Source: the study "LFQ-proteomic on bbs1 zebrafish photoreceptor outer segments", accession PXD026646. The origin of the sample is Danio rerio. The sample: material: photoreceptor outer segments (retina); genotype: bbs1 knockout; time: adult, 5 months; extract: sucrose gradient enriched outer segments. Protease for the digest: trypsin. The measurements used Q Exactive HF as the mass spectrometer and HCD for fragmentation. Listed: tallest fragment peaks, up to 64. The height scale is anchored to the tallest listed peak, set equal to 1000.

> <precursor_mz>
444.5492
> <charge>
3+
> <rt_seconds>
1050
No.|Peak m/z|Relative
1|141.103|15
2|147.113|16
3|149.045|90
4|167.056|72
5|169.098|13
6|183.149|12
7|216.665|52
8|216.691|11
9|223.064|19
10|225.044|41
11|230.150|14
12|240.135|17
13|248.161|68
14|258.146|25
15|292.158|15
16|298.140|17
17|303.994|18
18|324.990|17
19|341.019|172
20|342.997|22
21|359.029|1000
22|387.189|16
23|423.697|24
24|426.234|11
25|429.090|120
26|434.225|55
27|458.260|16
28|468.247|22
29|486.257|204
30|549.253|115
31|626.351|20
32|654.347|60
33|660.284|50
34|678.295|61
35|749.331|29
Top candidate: KEEVPAEN[Deamidated]GETK
Certainty: 99%
Other possibilities: -
Explained intensity: 33% | Bond coverage: 9 of 11 | Species: Danio rerio | Measured neutral mass: 1330.626 Da
Matched peaks:
y1 147.113
a2 230.150
b2-H2O 240.135
y2 248.161
b2 258.146
b5^2+ 292.158
int(PAE) 298.140
b3 387.189
y8^2+ 423.697
y4 434.225
a4 458.260
b4-H2O 468.247
b4 486.257
y5 549.253
a6 626.351
b6 654.347
y6-H2O 660.284
y6 678.295
y7 749.331